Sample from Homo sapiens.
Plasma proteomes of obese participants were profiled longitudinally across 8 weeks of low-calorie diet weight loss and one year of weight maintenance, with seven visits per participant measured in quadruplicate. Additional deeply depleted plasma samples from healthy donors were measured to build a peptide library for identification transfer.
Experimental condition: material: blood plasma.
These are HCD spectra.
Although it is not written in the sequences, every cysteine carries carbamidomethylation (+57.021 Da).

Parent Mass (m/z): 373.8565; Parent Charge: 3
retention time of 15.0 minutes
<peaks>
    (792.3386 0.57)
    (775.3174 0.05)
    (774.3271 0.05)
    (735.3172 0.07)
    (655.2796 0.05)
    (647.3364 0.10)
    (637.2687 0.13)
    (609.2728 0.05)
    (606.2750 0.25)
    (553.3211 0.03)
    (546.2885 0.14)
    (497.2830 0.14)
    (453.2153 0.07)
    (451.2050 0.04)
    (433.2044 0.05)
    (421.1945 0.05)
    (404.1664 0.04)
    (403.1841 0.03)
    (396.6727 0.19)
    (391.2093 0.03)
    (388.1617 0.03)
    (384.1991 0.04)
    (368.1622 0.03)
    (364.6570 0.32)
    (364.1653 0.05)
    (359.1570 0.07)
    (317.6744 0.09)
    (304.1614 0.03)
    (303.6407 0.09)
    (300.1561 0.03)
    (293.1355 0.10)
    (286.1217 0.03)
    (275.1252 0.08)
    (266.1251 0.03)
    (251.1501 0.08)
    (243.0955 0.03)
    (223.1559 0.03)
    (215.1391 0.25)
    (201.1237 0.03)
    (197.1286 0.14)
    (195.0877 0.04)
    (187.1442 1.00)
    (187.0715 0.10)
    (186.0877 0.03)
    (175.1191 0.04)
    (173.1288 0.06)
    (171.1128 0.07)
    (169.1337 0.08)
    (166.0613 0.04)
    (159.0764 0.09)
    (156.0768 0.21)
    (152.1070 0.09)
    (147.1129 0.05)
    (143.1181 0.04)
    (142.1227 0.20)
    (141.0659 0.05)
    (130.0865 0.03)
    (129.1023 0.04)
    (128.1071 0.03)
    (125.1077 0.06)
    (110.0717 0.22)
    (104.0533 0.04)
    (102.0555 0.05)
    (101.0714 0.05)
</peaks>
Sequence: LTIGEGQQHH
Confidence in the match: high
Modifications: none
Formula: C47H74N16O16
Error: +0.7 ppm
Matched intensity: 64%
Bonds covered: 7 of 9
Protein match: Fibrinogen gamma chain (FGG, P02679)
Order not shown by the fragments: L1-T2, G6-Q7
Ion assignments: 156.08 y1, 293.14 y2, 421.19 y3, 606.28 y5, 303.64 y5^2, 735.32 y6, 368.16 y6^2, 792.34 y7, 396.67 y7^2, 453.22 y8^2, 215.14 b2, 275.13 y2-H2O, 403.18 y3-H2O, 404.17 y3-NH3, 359.16 y6-H2O^2, 774.33 y7-H2O, 775.32 y7-NH3, 388.16 y7-NH3^2, 197.13 b2-H2O, 187.14 a2, 143.12 int IG-CO, 159.08 int GE-CO, 171.11 int IG, 186.09 int GQ, 187.07 int GE, 266.13 int QH, 300.16 int IGE, 451.21 int GQQH, 101.07 imm Q, 102.06 imm E, 110.07 imm H